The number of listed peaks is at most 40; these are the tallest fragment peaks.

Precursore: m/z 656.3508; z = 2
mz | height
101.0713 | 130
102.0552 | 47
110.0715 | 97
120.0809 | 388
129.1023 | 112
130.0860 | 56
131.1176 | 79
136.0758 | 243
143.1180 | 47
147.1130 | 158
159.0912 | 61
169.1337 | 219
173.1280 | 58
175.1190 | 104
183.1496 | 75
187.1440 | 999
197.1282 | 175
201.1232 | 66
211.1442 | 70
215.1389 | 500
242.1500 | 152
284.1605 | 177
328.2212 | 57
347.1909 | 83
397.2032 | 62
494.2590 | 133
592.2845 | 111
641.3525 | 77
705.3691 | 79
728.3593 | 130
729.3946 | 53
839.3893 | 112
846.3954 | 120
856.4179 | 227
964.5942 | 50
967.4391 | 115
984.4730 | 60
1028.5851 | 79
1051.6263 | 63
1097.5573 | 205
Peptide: TILQQSFFAEK (confident)
Modifications: none
Elemental formula: C61H94N14O18
Cleavages seen: 7 of 10
Organism: Danio rerio
Measured neutral mass: 1310.687 Da
Residues whose order the peaks leave open: T1-I2, S6-F7, A9-E10
Identified fragments: 187.1440: a2; 215.1389: b2; 120.0809: imm. F; 856.4179: y7; 1097.5573: y9; 197.1282: b2-18; 147.1130: y1; 242.1500: int(LQ); 494.2590: y4; 101.0713: imm. Q; 728.3593: y6; 967.4391: y8-17; 129.1023: y1-18; 839.3893: y7-17; 347.1909: y3; 984.4730: y8; 328.2212: b3; 130.0860: y1-17; 102.0552: imm. E

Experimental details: The sample analysed here came from Danio rerio. Conditions of this sample: material: larval heads. Digestion was done with trypsin. Acquisition was done on Q Exactive. Peaks come from MaxQuant's processed lists, in which most multiply charged fragments are given as 1+.